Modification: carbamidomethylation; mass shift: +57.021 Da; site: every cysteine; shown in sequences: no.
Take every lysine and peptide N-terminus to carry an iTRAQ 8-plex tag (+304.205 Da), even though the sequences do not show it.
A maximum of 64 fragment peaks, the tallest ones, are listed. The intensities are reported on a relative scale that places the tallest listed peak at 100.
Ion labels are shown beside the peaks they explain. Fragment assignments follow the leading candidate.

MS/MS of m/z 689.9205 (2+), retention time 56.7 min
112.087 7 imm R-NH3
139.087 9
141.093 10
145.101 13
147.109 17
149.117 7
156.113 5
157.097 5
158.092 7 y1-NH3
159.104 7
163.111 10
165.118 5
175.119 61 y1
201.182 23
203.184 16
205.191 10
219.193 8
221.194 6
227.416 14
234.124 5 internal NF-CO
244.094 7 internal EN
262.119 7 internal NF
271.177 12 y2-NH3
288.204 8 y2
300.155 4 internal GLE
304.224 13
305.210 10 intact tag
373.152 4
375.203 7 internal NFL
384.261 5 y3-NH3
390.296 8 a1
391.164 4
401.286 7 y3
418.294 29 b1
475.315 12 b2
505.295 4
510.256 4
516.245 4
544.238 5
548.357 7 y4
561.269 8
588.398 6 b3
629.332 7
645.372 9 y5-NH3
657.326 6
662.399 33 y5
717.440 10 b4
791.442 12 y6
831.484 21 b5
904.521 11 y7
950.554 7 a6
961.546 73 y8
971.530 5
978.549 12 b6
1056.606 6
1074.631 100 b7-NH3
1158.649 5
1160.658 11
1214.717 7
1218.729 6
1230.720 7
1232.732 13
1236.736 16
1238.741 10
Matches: {"IGLENFLLR": "very strong"}
Modified residues: only the fixed ones; Chemical formula: C57[13C]7H107N16[15N]O16; Monoisotopic mass: 1377.8287 Da; Mass error: -1.6 ppm; Explained intensity: 61%; Bonds covered: 8 of 8; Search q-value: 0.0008; Measured neutral mass: 1377.826 Da; Order taken from the database: none

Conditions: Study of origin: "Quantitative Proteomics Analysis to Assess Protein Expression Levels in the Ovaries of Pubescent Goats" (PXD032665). Organism: Capra hircus. Sample conditions: strain: Anhui white goat; material: ovary; itraq mix: prepubertal and pubertal ovaries. The protease here was trypsin. The spectra were recorded on Q Exactive HF.